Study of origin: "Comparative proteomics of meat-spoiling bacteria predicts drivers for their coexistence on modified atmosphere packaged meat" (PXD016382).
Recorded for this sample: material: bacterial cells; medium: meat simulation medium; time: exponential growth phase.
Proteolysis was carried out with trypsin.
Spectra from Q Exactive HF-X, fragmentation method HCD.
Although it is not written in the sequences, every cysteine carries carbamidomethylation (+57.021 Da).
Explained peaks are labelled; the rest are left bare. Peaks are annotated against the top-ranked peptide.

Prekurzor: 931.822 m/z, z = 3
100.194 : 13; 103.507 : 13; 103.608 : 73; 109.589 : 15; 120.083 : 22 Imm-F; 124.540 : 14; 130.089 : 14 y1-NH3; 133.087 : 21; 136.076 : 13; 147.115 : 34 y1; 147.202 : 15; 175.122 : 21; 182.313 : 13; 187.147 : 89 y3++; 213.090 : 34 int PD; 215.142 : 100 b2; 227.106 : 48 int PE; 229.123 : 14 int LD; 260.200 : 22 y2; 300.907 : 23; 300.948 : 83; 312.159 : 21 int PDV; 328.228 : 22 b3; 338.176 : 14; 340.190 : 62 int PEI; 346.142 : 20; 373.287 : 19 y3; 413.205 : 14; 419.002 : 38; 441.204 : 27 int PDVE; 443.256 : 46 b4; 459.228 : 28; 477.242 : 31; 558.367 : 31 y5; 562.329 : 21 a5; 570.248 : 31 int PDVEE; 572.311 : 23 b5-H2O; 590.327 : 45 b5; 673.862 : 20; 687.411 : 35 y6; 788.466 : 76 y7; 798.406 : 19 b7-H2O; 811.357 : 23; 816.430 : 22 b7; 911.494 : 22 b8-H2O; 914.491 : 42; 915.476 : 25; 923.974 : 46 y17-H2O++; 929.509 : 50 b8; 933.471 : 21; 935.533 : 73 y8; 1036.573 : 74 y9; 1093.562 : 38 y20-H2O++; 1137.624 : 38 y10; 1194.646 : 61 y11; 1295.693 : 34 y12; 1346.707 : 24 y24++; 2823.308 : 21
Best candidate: TLLDFPEIPDVEETGTTFTENALLK (prob. 99%)
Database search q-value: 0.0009
Protein: Multifunctional fusion protein (rph, A0A7Z8G3C2)
Species: Carnobacterium divergens
Observed mass: 2792.444 Da